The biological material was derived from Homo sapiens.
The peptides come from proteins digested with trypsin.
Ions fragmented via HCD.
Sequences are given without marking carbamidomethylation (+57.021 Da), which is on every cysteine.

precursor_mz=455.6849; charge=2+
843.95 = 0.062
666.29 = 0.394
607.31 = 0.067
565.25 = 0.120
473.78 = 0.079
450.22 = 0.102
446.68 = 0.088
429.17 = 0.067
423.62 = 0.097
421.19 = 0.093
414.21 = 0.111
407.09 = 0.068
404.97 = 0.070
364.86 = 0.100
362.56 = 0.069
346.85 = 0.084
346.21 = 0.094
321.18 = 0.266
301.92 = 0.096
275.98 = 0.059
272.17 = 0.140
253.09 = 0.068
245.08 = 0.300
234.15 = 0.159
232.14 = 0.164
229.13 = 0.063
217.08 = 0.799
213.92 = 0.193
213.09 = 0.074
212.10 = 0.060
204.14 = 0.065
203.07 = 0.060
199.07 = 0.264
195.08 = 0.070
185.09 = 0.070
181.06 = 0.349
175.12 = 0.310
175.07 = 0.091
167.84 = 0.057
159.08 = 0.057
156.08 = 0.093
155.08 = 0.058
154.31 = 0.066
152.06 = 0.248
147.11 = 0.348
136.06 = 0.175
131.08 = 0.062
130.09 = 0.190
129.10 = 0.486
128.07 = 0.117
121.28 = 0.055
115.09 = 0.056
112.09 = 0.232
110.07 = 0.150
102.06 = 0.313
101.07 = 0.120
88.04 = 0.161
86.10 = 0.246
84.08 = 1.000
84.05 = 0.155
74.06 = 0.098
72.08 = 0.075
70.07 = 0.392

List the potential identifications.
- DETDESSK [0.99]

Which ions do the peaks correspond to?
T immonium: 74.06
E-H2O immonium: 84.05
K-NH3 immonium: 84.08
a1: 88.04
E immonium: 102.06
y1-H2O: 129.10
y1-NH3: 130.09
y1: 147.11
a2: 217.08
y2: 234.15
b2: 245.08
y3: 321.18
parent-H2O²⁺: 446.68
y4: 450.22
y5: 565.25
y6: 666.29